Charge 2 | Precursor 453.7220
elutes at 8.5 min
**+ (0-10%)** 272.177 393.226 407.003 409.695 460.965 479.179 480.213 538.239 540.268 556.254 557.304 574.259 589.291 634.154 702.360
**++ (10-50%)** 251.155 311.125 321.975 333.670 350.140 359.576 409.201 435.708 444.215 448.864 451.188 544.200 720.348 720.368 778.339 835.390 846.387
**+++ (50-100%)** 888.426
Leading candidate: ADYEKH(+15.99)K
Match confidence: leaning, 65%
Ions assigned: b3 (350.140), y6-18(2+) (409.201), y6-17(2+) (409.695), b4 (479.179), y4-17 (540.268), y4 (557.304), YEKH(+15.99) internal (574.259), y5-18 (702.360), y5 (720.368), y6 (835.390)

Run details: Digestion protease: trypsin. Analysis was carried out on Q Exactive.